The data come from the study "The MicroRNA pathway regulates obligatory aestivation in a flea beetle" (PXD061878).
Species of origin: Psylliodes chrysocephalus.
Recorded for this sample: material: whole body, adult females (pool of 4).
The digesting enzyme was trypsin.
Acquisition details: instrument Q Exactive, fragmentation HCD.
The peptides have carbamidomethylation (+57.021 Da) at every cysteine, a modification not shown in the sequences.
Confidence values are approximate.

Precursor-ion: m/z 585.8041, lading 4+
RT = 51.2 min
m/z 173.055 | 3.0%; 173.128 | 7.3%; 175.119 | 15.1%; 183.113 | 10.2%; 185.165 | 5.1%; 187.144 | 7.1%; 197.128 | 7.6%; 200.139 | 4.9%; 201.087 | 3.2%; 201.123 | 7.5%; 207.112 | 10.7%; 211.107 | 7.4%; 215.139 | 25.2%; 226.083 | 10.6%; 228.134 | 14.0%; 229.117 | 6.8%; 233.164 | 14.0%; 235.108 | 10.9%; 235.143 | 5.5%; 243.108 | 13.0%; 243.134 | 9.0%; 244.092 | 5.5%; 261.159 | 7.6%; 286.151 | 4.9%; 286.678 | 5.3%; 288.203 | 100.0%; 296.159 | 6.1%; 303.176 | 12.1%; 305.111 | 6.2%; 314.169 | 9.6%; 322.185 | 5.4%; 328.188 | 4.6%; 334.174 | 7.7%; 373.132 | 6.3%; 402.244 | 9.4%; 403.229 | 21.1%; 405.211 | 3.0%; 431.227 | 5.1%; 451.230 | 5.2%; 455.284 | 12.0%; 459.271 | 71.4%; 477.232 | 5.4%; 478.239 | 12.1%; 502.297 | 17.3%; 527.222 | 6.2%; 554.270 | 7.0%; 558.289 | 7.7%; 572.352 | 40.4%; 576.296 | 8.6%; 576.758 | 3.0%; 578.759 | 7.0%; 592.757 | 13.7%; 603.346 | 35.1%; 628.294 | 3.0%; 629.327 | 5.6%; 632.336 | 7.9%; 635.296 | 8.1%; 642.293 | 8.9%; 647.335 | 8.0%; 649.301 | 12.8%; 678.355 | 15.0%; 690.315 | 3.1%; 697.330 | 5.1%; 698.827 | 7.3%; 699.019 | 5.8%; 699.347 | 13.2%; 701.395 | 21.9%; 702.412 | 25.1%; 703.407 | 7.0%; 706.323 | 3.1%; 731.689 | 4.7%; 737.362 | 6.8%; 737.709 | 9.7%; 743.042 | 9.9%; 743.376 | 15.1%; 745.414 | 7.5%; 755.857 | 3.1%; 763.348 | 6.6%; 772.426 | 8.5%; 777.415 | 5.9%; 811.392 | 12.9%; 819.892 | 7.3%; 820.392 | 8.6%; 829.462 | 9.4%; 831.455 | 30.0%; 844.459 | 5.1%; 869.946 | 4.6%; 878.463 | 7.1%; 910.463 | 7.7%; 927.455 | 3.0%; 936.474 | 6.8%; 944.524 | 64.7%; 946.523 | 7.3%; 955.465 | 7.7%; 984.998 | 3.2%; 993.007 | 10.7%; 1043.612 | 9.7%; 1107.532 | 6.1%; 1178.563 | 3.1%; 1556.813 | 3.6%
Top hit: INQNDADKFNHVLEVTVDLR
P(correct): 0.99
Mods: none; Theoretical neutral mass: 2339.1870 Da; Precursor mass error: +0.1 ppm; Bonds covered: 13 of 19; Taxon: Psylliodes chrysocephalus; Order taken from the database: N4-D5, A6-H11
Explained peaks: {"175.119": "y1", "200.139": "a2", "211.107": "b2-NH3", "228.134": "b2", "288.203": "y2", "403.229": "y3", "502.297": "y4", "603.346": "y5", "649.301": "b11²⁺", "690.315": "b12-NH3²⁺", "698.827": "b12²⁺", "702.412": "y6", "743.042": "y19³⁺", "743.376": "y19³⁺ iso1", "819.892": "b14²⁺", "820.392": "b14²⁺ iso1", "831.455": "y7", "878.463": "y15²⁺", "993.007": "y17²⁺", "1043.612": "y9"}
Probably mixed in: IDVVLIDTAGR (2+), giving b2 229.117, y3 303.176, b3 328.188, y6 632.336, y7 745.414